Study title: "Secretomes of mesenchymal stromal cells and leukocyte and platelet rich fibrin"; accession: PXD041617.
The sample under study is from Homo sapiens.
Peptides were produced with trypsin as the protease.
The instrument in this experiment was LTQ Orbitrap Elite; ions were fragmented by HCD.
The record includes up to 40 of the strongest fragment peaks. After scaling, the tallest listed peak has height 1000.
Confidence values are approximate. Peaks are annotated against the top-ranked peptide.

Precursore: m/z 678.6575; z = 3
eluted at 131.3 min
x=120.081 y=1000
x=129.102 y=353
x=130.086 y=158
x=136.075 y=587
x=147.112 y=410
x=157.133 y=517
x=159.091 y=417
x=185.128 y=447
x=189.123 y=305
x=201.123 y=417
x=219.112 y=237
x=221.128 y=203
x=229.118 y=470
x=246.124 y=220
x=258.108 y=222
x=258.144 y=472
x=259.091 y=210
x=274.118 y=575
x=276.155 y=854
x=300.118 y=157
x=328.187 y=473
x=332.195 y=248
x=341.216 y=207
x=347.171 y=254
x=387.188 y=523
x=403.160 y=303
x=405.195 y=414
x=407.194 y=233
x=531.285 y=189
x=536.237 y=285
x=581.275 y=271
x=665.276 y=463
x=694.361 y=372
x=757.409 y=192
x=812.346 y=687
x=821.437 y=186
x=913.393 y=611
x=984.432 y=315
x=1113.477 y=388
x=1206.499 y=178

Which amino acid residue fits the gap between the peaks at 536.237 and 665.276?
Difference 129.039, in line with glutamate (E) (residue mass 129.043).

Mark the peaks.
147.112 = y1; 276.155 = y2; 407.194 = y3; 536.237 = y4; 665.276 = y5; 812.346 = y6; 913.393 = y7; 984.432 = y8; 1113.477 = y9; 185.128 = b2; 332.195 = b3; 531.285 = b5; 694.361 = b6; 129.102 = y1-H2O; 130.086 = y1-NH3; 258.144 = y2-H2O; 157.133 = a2; 219.112 = internal AF; 258.108 = internal QE; 259.091 = internal EE; 347.171 = internal FAQ; 120.081 = F immonium; 136.075 = Y immonium

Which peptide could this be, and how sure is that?
  IAFAQYVQEATFEEMEK [0.99]

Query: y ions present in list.
y1, y2, y3, y4, y5, y6, y7, y8 and y9.

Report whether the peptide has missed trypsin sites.
Missed sites: 0.

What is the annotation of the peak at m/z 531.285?
It is b5 at m/z 531.285: the first 5 residues (IAFAQ), charge 1+.

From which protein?
Afamin (AFM, P43652), residues 49 to 65.